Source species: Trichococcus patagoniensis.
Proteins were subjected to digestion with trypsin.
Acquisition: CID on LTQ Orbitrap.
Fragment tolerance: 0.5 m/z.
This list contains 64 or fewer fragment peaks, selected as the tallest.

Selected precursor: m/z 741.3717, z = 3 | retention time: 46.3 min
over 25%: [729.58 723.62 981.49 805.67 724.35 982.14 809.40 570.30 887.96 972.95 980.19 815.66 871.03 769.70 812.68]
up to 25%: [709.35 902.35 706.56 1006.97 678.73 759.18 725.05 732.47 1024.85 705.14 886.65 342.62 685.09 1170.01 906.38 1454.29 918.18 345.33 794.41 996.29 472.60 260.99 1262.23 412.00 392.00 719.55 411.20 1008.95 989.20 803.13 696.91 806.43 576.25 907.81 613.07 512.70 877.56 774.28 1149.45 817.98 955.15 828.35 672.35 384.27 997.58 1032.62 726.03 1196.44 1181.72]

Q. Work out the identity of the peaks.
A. y3 +VAR (345.33), y5 +PQ (570.30), y12++ (732.47), y13++ +F (805.67), y16++ +STY (981.49), b2 +LF (260.99), b6 (759.18), b9 +DKF (1149.45), b16++ (989.20), b17++ +A (1024.85), b13-H2O++ (817.98), b16-H2O++ (980.19)

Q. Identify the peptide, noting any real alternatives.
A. LFSTYFDKFLM[Oxidation]ENPQVAR
Estimated probability: 99%

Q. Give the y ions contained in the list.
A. y3, y5, y12, y13 and y16.

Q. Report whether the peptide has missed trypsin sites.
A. Yes, 1; the enzyme did not cut after K8.